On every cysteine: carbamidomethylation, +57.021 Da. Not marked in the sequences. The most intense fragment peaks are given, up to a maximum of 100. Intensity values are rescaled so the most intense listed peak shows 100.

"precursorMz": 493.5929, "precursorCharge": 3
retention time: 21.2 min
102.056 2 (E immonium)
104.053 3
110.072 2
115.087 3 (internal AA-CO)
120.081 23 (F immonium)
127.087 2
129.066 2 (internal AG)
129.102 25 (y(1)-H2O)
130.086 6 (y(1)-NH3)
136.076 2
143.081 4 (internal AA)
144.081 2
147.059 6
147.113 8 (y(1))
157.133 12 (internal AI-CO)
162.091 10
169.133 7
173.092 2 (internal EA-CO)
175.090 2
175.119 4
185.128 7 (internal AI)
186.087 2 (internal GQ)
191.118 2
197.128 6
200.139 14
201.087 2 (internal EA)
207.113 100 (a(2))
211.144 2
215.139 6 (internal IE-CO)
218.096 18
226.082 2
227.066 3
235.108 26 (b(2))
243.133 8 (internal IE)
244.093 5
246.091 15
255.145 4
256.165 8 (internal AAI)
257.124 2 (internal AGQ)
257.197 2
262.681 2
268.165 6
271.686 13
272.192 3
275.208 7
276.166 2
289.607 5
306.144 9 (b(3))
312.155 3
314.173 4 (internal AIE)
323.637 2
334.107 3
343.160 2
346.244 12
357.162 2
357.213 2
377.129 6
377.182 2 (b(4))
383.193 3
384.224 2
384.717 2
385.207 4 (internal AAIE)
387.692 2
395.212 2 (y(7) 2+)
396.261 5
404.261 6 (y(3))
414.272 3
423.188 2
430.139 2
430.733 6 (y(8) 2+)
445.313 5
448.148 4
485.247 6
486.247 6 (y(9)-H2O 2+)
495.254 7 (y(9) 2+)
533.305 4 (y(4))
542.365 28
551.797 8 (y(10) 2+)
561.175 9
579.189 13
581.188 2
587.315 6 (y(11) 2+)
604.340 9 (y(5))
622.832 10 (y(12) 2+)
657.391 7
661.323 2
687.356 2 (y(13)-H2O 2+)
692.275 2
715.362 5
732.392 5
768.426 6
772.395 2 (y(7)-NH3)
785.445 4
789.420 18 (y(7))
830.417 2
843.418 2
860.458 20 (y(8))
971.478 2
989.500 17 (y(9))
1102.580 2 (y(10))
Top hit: SFAAIEAGQAETRK
Conf.: 99%
Modifications: none | Formula: C63H103N19O22 | Calculated monoisotopic mass: 1477.7525 Da | Residues whose order the peaks leave open: S1-F2, G8-Q9, T12-R13

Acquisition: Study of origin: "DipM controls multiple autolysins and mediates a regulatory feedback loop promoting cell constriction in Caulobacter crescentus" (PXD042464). Source organism: Caulobacter vibrioides. The sample: strain: NA1000 derivative; material: cells; extract: anti-FLAG co-immunoprecipitation after formaldehyde crosslinking. For digestion, trypsin was used. Fragmentation: HCD; instrument: Q Exactive Plus.